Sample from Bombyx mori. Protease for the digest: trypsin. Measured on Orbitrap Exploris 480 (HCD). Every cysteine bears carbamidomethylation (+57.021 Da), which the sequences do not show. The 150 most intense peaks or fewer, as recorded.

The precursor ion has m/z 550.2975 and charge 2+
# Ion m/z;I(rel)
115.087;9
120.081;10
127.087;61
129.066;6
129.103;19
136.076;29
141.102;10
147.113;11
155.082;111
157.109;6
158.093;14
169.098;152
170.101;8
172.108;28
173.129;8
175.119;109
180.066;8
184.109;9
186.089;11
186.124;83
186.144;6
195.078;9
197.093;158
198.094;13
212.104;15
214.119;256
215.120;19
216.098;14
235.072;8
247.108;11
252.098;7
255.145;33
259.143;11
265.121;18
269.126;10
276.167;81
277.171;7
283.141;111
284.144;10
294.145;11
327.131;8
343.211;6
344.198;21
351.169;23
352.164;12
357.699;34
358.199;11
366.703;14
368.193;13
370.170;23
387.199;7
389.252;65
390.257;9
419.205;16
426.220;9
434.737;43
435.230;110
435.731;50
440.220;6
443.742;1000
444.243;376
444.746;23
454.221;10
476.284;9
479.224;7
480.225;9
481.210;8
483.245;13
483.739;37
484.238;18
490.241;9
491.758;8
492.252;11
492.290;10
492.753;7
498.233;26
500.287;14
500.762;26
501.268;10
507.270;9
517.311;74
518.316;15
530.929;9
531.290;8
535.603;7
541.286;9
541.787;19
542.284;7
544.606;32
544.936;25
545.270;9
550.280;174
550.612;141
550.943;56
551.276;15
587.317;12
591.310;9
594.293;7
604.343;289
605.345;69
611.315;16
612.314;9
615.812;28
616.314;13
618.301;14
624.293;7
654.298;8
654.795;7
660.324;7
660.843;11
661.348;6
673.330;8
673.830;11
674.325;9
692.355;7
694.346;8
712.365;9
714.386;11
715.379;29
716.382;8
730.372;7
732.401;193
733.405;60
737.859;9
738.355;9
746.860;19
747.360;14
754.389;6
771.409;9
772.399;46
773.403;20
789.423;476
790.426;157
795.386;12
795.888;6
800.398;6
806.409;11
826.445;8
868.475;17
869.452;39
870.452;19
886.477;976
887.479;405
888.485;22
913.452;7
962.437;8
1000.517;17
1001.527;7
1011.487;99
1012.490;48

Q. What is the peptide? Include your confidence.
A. {"VNPGQSQITR": "99%"}

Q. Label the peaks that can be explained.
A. 127.087 -> int PG-CO, 155.082 -> int PG, 157.109 -> y1-H2O, 158.093 -> y1-NH3, 175.119 -> y1, 184.109 -> int NP-CO, 186.089 -> int GQ, 186.124 -> a2, 197.093 -> b2-NH3, 198.094 -> b2-NH3 isotope, 212.104 -> int NP, 214.119 -> b2, 215.120 -> b2 isotope, 216.098 -> int QS, 259.143 -> y2-NH3, 269.126 -> int NPG, 276.167 -> y2, 277.171 -> y2 isotope, 283.141 -> int PGQ, 284.144 -> int PGQ isotope, 294.145 -> b3-NH3, 351.169 -> b4-NH3, 357.699 -> y6-H2O++, 358.199 -> y6-H2O++ isotope, 366.703 -> y6++, 368.193 -> b4, 370.170 -> int PGQS, 389.252 -> y3, 390.257 -> y3 isotope, 434.737 -> y8-H2O++, 435.230 -> y8-NH3++, 435.731 -> y8-NH3++ isotope, 443.742 -> y8++, 444.243 -> y8++ isotope, 444.746 -> y8++ 2nd isotope, 479.224 -> b5-NH3, 491.758 -> y9-H2O++, 492.252 -> y9-NH3++, 492.753 -> y9-NH3++ isotope, 498.233 -> int PGQSQ, 500.287 -> y4-NH3, 500.762 -> y9++, 501.268 -> y9++ isotope, 517.311 -> y4, 518.316 -> y4 isotope, 541.286 -> precursor-H2O++, 541.787 -> precursor-NH3++, 542.284 -> precursor-NH3++ isotope, 587.317 -> y5-NH3, 604.343 -> y5, 605.345 -> y5 isotope, 611.315 -> int PGQSQI, 612.314 -> int PGQSQI isotope, 714.386 -> y6-H2O, 715.379 -> y6-NH3, 716.382 -> y6-NH3 isotope, 732.401 -> y6, 733.405 -> y6 isotope, 771.409 -> y7-H2O, 772.399 -> y7-NH3, 773.403 -> y7-NH3 isotope, 789.423 -> y7, 790.426 -> y7 isotope, 869.452 -> y8-NH3, 870.452 -> y8-NH3 isotope, 886.477 -> y8, 887.479 -> y8 isotope, 888.485 -> y8 2nd isotope, 1000.517 -> y9, 1001.527 -> y9 isotope

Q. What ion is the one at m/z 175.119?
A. The ion observed at m/z 175.119 is y1. It represents the last residue (R), charge 1+.